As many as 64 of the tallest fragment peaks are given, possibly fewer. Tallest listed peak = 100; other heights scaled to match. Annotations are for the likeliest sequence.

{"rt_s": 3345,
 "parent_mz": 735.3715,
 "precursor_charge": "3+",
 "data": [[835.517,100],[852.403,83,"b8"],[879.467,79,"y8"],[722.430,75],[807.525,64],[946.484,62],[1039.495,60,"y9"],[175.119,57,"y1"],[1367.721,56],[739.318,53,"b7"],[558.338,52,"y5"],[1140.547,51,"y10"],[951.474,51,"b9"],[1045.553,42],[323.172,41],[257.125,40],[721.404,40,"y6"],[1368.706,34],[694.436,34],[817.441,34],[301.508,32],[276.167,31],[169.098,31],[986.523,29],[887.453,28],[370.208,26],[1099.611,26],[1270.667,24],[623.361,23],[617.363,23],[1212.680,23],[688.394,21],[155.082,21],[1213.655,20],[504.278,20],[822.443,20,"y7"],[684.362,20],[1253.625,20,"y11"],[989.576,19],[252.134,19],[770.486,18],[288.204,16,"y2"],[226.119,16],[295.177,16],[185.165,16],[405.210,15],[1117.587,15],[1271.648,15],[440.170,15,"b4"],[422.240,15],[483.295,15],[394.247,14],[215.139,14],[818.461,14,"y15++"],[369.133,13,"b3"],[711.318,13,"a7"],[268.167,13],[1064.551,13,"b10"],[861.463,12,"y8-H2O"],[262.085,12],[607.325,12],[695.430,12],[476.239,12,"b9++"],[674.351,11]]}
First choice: AC(cam)HAEGLLVLTC(cam)GTYGNVLR, near certain, 99%
PTMs: carbamidomethylation on C2 and carbamidomethylation on C12 | Theoretical neutral mass: 2203.0878 Da | Share of listed intensity explained: 35% | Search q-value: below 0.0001 | Protein match: (S)-3-amino-2-methylpropionate transaminase (gabT, A0ABY6ICI4) | Position in protein: 399-418 | Protein's organism: Streptomyces peucetius | Order not fixed by the main ion series: A1-H3, G6-L7, G16-V18
Further peaks fit a co-eluting peptide: QRIPAGVLPGPAVEEALVETR, 3+, precursor 734.75. Ions: y2 (276.167); y3 (405.210); y4 (504.278); y5 (617.363); b6 (623.361); y6 (688.394); b7 (722.430); y7 (817.441); b8 (835.517); y8 (946.484); y9 (1045.553); y12 (1270.667); y13 (1367.721)

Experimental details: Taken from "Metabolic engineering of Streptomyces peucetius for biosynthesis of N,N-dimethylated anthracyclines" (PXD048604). Biological source: Streptomyces peucetius subsp. caesius. Digest: trypsin. Instrument: Q Exactive HF, HCD.